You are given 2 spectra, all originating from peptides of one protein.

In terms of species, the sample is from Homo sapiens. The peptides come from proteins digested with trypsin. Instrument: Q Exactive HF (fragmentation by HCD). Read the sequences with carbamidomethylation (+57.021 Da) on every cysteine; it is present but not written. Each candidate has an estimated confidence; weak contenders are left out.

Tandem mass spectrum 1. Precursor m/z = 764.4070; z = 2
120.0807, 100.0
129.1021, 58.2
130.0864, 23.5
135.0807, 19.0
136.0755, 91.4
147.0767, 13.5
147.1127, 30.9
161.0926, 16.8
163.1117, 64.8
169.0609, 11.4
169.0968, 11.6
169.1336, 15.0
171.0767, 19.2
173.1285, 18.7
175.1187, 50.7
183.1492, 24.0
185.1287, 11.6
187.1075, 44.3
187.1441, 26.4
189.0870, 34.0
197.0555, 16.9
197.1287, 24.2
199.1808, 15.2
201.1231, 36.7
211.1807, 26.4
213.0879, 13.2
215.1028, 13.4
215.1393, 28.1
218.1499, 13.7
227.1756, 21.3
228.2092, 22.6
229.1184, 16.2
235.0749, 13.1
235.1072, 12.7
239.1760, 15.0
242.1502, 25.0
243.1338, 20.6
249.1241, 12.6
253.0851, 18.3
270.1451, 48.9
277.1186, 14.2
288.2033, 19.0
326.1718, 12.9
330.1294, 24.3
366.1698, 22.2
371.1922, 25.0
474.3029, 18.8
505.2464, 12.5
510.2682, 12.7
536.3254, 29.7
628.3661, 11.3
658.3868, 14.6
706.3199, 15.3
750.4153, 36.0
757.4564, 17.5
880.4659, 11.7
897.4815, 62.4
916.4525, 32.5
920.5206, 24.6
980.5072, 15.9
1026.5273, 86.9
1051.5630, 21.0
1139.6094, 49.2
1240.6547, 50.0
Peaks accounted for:
m/z 175.1187: y1 +R
m/z 474.3029: y4 +TVV
m/z 750.4153: y6 +FE
m/z 897.4815: y7 +F
m/z 1026.5273: y8 +E
m/z 1139.6094: y9 +L
m/z 1240.6547: y10 +T
m/z 189.0870: b2 +TS
m/z 171.0767: b2-H2O
m/z 270.1451: b3-H2O
m/z 371.1922: b4-H2O
m/z 161.0926: a2
m/z 120.0807: immonium F
ID: TSVTLEFFETVVR (0.99)

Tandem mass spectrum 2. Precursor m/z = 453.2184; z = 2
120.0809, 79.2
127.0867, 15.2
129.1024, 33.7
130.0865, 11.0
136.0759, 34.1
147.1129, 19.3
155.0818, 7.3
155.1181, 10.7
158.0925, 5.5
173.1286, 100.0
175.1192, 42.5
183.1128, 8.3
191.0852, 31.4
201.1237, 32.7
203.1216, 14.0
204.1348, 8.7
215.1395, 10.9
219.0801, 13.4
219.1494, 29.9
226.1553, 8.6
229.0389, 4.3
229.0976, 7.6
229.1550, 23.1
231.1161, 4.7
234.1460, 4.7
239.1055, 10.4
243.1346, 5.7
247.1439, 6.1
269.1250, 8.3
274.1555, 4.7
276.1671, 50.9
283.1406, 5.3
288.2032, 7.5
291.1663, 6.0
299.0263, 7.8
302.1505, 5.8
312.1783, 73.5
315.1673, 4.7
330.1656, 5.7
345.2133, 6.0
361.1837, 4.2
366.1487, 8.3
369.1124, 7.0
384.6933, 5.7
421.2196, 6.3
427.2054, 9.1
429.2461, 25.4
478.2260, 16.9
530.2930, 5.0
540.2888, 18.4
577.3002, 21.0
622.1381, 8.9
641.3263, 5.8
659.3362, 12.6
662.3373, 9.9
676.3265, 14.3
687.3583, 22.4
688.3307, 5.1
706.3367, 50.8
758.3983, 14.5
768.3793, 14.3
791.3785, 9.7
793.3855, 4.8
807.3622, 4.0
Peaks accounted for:
m/z 175.1192: y1 +R
m/z 312.1783: y2 +H
m/z 427.2054: y3 +D
m/z 540.2888: y4 +L
m/z 687.3583: y5 +F
m/z 758.3983: y6 +A
m/z 219.0801: b2 +M[Oxidation]A
m/z 366.1487: b3 +F
m/z 158.0925: y1-NH3
m/z 155.0818: b2-CH4SO
m/z 302.1505: b3-CH4SO
m/z 191.0852: a2
m/z 421.2196: prec-CH4SO^2+
m/z 120.0809: immonium F
ID: M[Oxidation]AFLDHR (0.99)

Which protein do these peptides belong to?
Exportin-T (XPOT, O43592).

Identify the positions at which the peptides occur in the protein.
TSVTLEFFETVVR (496-508), MAFLDHR (525-531).

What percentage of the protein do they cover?
Residues covered: 20; residues in the protein: 962; coverage: 2%.